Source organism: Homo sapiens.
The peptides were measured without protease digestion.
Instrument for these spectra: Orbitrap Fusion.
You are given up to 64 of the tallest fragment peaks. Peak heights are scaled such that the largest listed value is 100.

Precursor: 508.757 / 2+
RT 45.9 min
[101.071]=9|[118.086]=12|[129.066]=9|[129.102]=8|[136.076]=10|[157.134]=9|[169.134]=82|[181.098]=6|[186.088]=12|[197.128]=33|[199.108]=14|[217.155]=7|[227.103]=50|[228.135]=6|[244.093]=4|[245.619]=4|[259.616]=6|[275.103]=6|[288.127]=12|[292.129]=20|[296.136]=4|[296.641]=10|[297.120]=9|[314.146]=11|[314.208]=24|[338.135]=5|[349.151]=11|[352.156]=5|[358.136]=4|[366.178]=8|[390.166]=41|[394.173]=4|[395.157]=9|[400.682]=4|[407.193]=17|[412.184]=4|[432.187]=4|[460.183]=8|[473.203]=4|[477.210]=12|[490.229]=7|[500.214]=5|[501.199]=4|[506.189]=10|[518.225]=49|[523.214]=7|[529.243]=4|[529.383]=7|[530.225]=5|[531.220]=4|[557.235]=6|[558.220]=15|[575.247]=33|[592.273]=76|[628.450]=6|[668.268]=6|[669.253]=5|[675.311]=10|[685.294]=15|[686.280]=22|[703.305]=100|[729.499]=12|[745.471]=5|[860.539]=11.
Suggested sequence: PEYQGQPVV
Confidence: near certain, 99%
Not ruled out: none found
PTMs: none | Calculated monoisotopic mass: 1015.4975 Da | Backbone bonds with an ion: 7 of 8 | Taxon: Homo sapiens | Precursor neutral mass: 1015.499 Da
Fragment assignments: 118.086 = y1, 217.155 = y2, 314.208 = y3, 227.103 = b2, 390.166 = b3, 518.225 = b4, 575.247 = b5, 703.305 = b6, 500.214 = b4-H2O, 501.199 = b4-NH3, 557.235 = b5-H2O, 558.220 = b5-NH3, 685.294 = b6-H2O, 686.280 = b6-NH3, 199.108 = a2, 490.229 = a4, 675.311 = a6, 169.134 = internal-PV-CO, 186.088 = internal-QG, 197.128 = internal-PV, 292.129 = internal-YQ, 314.146 = internal-QGQ, 349.151 = internal-YQG, 477.210 = internal-YQGQ, 101.071 = immonium Q, 136.076 = immonium Y
Likely also present: GVMTVLIKR, charge 2, m/z 508.82; its peaks: 529.383 = y4, 628.450 = y5, 729.499 = y6, 860.539 = y7